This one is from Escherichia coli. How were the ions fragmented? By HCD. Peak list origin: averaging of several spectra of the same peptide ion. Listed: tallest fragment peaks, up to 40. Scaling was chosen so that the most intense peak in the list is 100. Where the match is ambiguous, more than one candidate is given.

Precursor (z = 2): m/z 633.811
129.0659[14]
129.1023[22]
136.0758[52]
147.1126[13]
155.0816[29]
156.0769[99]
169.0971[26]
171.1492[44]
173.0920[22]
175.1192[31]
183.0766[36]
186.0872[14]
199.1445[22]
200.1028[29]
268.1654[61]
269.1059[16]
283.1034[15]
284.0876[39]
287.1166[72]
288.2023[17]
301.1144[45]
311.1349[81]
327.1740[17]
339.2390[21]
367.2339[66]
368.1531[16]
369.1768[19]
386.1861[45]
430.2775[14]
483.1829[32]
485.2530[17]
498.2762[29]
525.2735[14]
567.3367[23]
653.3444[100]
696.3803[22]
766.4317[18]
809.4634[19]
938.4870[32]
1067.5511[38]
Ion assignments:
  156.0769 y1
  287.1166 y2
  386.1861 y3
  485.2530 y4
  653.3444 y6
  327.1740 y6++
  766.4317 y7
  938.4870 y9
  269.1059 y2-H2O
  183.0766 b2-H2O
  311.1349 b3-H2O
  368.1531 b4-H2O
  483.1829 b5-H2O
  173.0920 a2
  169.0971 int(PA)
  171.1492 int(VV-CO)
  186.0872 int(QG)
  199.1445 int(VV)
  200.1028 int(AQ)
  268.1654 int(PAV)
  301.1144 int(QGD)
  367.2339 int(PAVV)
  498.2762 int(PAVVM)
Likeliest peptide: EAQGDIPAVVMH
Match probability: 99%
Mods: none
Chemical formula: C54H87N15O18S
Share of listed intensity explained: 70%
Bond coverage: 7 of 11